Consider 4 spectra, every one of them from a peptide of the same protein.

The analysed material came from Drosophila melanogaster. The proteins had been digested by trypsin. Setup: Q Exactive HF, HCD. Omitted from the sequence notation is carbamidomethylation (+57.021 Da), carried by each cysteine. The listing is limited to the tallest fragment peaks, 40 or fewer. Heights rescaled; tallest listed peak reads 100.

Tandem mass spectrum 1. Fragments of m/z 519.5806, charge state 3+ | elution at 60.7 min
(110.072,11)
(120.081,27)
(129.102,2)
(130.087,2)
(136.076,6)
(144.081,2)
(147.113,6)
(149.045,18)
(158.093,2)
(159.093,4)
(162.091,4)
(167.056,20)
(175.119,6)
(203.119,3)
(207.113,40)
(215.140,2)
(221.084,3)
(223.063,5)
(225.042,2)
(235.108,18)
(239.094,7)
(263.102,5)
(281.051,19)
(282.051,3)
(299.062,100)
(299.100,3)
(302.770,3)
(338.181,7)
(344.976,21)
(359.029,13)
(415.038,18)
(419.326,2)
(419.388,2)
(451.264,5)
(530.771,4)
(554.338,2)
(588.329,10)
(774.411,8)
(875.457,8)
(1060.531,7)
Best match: SFDFGQTWHIYR
Reliability: near certain
Peak identities:
a2 207.113
F immonium 120.081
b2 235.108
H immonium 110.072
y4 588.329
y6 875.457
y5 774.411
y8 1060.531
y2 338.181
y1 175.119
Y immonium 136.076
y3 451.264
y8 2+ 530.771
W immonium 159.093
y1-NH3 158.093

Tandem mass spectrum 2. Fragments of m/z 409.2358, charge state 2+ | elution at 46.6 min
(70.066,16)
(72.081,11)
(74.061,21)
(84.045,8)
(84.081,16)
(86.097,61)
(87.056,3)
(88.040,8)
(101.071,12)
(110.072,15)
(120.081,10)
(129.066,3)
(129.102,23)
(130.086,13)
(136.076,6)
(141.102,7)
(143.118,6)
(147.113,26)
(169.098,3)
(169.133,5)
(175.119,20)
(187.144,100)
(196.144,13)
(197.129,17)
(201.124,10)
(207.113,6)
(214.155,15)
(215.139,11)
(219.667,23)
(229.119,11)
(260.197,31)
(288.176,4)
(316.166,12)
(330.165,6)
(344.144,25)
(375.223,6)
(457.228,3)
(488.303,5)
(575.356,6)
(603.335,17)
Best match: TLDLDLK
Reliability: near certain
Peak identities:
a2 187.144
L/I immonium 86.097
y2 260.197
y1 147.113
int DLD 344.144
y1-H2O 129.102
a1 74.061
y5 603.335
b2-H2O 197.129
K-NH3 immonium 84.081
y1-NH3 130.086
b2 215.139
int LD 229.119
int LD-CO 201.124
D immonium 88.040
b3 330.165
y3 375.223
y4 488.303
int LDLD 457.228

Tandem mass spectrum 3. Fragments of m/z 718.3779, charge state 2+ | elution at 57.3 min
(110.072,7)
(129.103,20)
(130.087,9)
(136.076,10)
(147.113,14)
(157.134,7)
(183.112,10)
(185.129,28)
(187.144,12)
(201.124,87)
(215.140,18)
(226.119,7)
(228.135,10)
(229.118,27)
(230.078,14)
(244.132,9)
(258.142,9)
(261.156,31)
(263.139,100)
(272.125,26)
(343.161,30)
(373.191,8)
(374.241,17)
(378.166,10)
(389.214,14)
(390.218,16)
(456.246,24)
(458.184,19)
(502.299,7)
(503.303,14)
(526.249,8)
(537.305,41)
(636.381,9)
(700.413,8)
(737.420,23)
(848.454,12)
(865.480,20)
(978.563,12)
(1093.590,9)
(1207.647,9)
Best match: DLNDLQTVYLNK
Reliability: near certain
Peak identities:
int VY 263.139
a2 201.124
y4 537.305
y2 261.156
b3 343.161
b2 229.118
int LNDL 456.246
y6 737.420
y1-H2O 129.103
y7 865.480
b4 458.184
y3 374.241
y1 147.113
int ND 230.078
y7-NH3 848.454
y8 978.563
Y immonium 136.076
int LN 228.135
y9 1093.590
y2-NH3 244.132
y1-NH3 130.087

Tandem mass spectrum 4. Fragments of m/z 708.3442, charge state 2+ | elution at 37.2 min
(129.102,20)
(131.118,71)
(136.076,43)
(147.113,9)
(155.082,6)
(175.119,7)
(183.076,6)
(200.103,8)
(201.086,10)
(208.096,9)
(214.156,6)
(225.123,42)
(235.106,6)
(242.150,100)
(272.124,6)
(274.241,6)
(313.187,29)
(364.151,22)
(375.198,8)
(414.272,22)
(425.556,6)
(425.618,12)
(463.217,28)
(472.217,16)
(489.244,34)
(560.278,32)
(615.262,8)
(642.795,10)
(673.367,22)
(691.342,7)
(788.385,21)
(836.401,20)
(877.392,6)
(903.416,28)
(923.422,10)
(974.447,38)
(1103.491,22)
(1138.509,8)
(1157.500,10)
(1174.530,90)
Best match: IQAEADDLANNNK
Reliability: near certain
Peak identities:
b2 242.150
y11 1174.530
b2-NH3 225.123
y9 974.447
y4 489.244
y5 560.278
b3 313.187
y8 903.416
y6 673.367
y10 1103.491
y7 788.385
y1-H2O 129.102
y4-NH3 472.217
y11-NH3 1157.500
y12-H2O 2+ 642.795
int AE 201.086
y1 147.113
y3 375.198
b11-NH3 1138.509
int QA 200.103
a2 214.156
int AEA 272.124
int AE-H2O 183.076

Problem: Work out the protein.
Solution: Laminin subunit beta-1 (LanB1, P11046).